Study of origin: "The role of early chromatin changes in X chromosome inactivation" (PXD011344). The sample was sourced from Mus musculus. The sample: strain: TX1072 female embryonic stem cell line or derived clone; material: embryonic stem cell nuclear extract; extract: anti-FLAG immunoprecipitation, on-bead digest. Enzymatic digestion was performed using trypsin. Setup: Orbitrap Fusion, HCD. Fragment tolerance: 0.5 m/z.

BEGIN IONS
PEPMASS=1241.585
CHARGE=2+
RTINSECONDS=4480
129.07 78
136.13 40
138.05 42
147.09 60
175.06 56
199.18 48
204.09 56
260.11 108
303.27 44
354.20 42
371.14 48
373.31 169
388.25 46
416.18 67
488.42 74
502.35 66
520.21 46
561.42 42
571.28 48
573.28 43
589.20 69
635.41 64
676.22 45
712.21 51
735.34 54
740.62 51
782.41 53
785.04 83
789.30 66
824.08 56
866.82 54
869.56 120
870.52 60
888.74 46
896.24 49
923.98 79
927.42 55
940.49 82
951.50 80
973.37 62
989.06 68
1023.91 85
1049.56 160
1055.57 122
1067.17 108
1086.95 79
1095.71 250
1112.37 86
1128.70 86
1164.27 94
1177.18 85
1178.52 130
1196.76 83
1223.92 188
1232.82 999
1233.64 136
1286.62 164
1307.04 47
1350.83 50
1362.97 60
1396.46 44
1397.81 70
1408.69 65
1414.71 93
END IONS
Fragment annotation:
y1 +K	147.09
y2 +L	260.11
y3 +L	373.31
y4 +D	488.42
y5 +F	635.41
y6 +F	782.41
y7 +S	869.56
y10 +SGD	1128.70
y12 +GT	1286.62
y13 +Q	1414.71
y19(2+)	1023.91
y20(2+) +S	1067.17
y21(2+) +G	1095.71
y22(2+) +Y	1177.18
b7	712.21
b9 +ID	940.49
b11 +KQ	1196.76
b20(2+)	1055.57
b21(2+) +L	1112.37
y1-18	129.07
y13-17	1397.81
b5-18	520.21
b11-18	1178.52
precursor-18(2+)	1232.82
Imm-Y	136.13
y7 M+1	870.52
Interpretation: EYGSTSSIDKQGTSGDSFFDLLK (confidence 0.99)
Share of listed intensity explained: 58%; Bond coverage: 16 of 22; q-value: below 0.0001; Protein: Signal-induced proliferation-associated 1-like protein 1 (Sipa1l1, Q8C0T5); Location: 205-227; Measured neutral mass: 2481.155 Da